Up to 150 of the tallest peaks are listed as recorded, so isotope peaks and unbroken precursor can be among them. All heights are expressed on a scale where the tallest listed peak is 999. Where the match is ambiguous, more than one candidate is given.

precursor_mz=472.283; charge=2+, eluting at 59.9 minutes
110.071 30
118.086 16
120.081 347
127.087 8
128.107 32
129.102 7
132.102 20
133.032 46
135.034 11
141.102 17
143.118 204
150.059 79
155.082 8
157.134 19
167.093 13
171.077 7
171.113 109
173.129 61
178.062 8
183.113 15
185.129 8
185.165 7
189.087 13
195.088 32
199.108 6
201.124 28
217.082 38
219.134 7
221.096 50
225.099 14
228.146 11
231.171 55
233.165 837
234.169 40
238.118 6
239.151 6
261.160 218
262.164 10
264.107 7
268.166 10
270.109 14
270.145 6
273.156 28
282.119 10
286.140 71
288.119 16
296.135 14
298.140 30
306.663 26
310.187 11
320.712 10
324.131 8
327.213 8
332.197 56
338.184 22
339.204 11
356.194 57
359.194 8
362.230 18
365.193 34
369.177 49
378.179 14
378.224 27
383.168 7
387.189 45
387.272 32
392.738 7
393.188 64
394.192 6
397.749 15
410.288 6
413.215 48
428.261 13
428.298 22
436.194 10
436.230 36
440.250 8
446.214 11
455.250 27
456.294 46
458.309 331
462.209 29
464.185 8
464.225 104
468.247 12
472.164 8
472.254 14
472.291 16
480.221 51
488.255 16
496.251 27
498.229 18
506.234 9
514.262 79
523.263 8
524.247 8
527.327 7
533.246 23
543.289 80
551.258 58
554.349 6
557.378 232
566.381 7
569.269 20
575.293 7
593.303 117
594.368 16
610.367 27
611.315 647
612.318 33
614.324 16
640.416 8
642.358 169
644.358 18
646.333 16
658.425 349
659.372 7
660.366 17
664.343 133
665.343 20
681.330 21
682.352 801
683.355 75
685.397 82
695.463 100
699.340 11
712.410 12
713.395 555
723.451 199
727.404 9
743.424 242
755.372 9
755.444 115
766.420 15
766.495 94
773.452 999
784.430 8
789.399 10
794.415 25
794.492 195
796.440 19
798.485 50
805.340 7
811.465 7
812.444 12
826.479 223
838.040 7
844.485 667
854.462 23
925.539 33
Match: VADTVARVL
ID confidence: 99%
Also possible: nothing close
Mods: none
Formula: C41H74N12O13
Matched intensity: 39%
Backbone bonds with an ion: 8 of 8
From protein: Serine/threonine-protein kinase PLK2 (PLK2, Q9NYY3)
Residues whose order the peaks leave open: none
Explained peaks: 132.102 is y(1)+ | 231.171 is y(2)+ | 387.272 is y(3)+ | 458.309 is y(4)+ | 557.378 is y(5)+ | 658.425 is y(6)+ | 773.452 is y(7)+ | 844.485 is y(8)+ | 171.113 is b(2)+ | 286.140 is b(3)+ | 387.189 is b(4)+ | 713.395 is b(7)+ | 640.416 is y(6)-H2O+ | 320.712 is y(6)-H2O++ | 755.444 is y(7)-H2O+ | 378.224 is y(7)-H2O++ | 826.479 is y(8)-H2O+ | 369.177 is b(4)-H2O+ | 468.247 is b(5)-H2O+ | 143.118 is a(2)+ | 359.194 is a(4)+ | 685.397 is a(7)+ | 270.109 is int(ADT-H2O) | 288.119 is int(ADT) | 327.213 is int(VAR) | 428.261 is int(TVAR)

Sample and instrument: Source species: Homo sapiens. The sample: material: primary tumor tissue (colon); clinical group: colorectal adenocarcinoma; extract: HLA class I peptides (W6/32 immunoprecipitation). Sample preparation did not include digestion with a protease. The measurements were made on Orbitrap Ascend.